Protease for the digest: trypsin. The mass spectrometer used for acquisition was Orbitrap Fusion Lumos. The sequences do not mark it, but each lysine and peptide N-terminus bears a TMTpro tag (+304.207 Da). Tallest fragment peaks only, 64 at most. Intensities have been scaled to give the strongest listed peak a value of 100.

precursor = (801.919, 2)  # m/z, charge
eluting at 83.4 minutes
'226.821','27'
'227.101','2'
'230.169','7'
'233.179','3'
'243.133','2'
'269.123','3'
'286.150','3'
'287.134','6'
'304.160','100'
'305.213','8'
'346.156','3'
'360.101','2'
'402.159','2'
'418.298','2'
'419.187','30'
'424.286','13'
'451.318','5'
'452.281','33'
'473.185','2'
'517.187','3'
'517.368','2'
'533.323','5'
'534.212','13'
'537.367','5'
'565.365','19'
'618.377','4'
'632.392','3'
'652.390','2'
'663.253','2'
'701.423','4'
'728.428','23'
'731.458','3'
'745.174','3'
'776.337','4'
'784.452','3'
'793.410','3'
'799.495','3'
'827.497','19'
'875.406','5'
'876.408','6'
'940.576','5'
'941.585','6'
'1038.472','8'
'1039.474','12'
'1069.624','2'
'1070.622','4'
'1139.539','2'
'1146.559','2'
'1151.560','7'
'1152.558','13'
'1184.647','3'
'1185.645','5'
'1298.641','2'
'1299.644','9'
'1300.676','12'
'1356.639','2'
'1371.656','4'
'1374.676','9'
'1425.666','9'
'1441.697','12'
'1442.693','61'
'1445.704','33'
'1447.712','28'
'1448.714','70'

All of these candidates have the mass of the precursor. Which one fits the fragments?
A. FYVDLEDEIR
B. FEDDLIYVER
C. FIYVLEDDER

C.

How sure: 0.99
Marked peaks: internal LE at 243.133 | y2-H2O at 286.150 | y2-NH3 at 287.134 | y2 at 304.160 | tag ion at 305.213 | internal EDD at 360.101 | y3-NH3 at 402.159 | y3 at 419.187 | a1 at 424.286 | b1 at 452.281 | internal LEDD at 473.185 | y4-NH3 at 517.187 | y4 at 534.212 | a2 at 537.367 | b2 at 565.365 | y5 at 663.253 | b3 at 728.428 | y6 at 776.337 | precursor-NH3++ at 793.410 | b4 at 827.497 | y7 at 875.406 | y7 iso1 at 876.408 | b5 at 940.576 | y8 at 1038.472 | b6 at 1069.624 | y9 at 1151.560 | b7 at 1184.647